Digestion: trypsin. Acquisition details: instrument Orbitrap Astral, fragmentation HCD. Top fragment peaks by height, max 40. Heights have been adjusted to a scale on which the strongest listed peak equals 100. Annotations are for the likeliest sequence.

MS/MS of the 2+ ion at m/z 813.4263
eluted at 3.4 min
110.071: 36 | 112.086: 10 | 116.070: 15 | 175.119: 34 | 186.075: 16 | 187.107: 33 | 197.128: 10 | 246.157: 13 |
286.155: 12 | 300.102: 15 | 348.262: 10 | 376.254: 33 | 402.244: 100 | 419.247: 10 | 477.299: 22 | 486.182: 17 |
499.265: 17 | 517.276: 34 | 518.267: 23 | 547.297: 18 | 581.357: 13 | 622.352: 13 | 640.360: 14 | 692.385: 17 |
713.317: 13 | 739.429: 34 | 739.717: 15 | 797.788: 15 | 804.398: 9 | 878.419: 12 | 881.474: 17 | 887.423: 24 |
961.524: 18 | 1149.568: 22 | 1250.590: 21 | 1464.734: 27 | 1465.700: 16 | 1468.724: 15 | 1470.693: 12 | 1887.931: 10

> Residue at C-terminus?
Arginine (R).

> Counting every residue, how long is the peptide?
Its length is 12 residues.

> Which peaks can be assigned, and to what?
175.119 y1 +R | 402.244 y3 +VQ | 517.276 y4 +D | 887.423 y8 | 1149.568 y10 +YV | 1250.590 y11 +T | 376.254 b1 +[TMTpro]-A | 477.299 b2 +T | 640.360 b3 +Y | 739.429 b4 +V | 286.155 y2-NH3 | 499.265 y4-H2O | 622.352 b3-H2O | 348.262 a1 | 197.128 int(VP) | 486.182 int(PSADD) | 112.086 imm(R-NH3)

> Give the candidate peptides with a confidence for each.
[TMTpro]-ATYVPSADDVQR (prob. 0.99)

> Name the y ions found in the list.
y1, y3, y4, y8, y10 and y11.